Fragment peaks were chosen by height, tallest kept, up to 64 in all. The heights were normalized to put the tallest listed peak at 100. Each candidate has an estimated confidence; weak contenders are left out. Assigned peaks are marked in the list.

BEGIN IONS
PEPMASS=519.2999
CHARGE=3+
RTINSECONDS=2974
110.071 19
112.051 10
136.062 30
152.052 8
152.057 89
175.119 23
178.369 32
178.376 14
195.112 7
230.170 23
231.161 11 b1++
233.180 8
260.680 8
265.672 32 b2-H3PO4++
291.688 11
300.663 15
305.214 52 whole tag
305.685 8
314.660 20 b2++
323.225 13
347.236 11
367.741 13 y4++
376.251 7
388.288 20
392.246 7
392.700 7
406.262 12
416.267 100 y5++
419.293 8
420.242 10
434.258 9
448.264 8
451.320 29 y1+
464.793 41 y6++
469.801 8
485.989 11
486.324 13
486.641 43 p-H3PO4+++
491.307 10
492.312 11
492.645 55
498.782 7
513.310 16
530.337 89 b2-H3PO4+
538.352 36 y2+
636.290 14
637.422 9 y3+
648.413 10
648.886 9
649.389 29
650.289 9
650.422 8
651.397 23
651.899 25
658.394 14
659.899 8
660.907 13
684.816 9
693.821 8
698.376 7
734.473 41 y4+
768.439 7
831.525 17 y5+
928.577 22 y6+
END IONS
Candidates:
#1 [+304.2071]-RS[+79.9663]PPPVSK[+304.2071] 99%
Modified residues: a TMTpro tag on the N-terminus, phosphorylation on S2 and a TMTpro tag on K8 | Elemental formula: C54[13C]14H117N14[15N]4O20P | Calculated monoisotopic mass: 1554.8780 Da | Precursor mass error: -0.1 ppm | Intensity explained: 43% | Backbone bonds with an ion: 7 of 7 | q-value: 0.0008 | Protein: Serine/arginine-rich splicing factor 2 (Srsf2, Q62093) | Position in protein: 190-197 | Protein's organism: Mus musculus | Peptide ends: one end was not made by the enzyme

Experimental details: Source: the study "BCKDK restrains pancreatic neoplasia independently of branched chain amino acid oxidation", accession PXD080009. The sample material stems from Mus musculus. Recorded for this sample: material: pancreas tissue; extract: phosphopeptide enrichment (Fe-NTA). The peptides come from proteins digested with trypsin. Data were collected with HCD fragmentation on Orbitrap Fusion Lumos.